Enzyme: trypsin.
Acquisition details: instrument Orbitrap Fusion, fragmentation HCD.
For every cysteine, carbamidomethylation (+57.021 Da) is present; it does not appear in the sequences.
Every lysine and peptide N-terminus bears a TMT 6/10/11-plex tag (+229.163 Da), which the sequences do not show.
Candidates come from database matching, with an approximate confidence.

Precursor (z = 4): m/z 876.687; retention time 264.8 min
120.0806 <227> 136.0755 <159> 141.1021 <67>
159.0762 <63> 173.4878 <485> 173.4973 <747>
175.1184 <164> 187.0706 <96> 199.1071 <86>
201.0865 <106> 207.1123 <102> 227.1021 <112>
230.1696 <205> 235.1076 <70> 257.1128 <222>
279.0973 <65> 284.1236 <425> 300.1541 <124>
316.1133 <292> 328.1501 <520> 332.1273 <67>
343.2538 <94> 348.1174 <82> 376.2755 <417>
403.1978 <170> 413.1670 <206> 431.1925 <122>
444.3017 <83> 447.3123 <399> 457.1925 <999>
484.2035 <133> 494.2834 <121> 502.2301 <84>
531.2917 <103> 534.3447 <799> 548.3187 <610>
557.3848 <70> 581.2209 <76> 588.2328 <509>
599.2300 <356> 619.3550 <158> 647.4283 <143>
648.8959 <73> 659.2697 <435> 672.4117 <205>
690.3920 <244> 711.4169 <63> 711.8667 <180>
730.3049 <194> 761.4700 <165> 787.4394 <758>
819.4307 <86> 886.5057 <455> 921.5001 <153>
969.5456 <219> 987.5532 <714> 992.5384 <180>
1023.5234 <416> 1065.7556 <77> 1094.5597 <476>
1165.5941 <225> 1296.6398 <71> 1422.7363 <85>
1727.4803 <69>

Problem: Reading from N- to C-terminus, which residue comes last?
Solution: K, lysine.

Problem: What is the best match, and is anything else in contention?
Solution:
  LTIDDVTPADEADYSFVPEGFACNLSAK, probability 99%

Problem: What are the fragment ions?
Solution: 534.3447 = y3, 787.4394 = b5, 987.5532 = b7, 886.5057 = b6, 284.1236 = int. PAD, 376.2755 = y1, 447.3123 = y2, 599.2300 = int. PADEAD, 316.1133 = int. ADE, 120.0806 = immonium F, 969.5456 = b7-H2O, 413.1670 = int. PADE, 230.1696 = tag ion, 672.4117 = b4, 711.8667 = y11^2, 992.5384 = y7, 761.4700 = y5, 136.0755 = immonium Y, 921.5001 = y6, 647.4283 = y4, 484.2035 = int. PADEA, 431.1925 = int. PEGF, 343.2538 = b1, 502.2301 = int. PEGFA, 444.3017 = b2, 557.3848 = b3

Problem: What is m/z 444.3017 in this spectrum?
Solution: The ion b2 accounts for m/z 444.3017: the first 2 residues (LT), charge 1+.

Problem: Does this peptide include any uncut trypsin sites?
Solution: Count: 0.

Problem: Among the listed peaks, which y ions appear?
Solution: y1, y2, y3, y4, y5, y6, y7 and y11.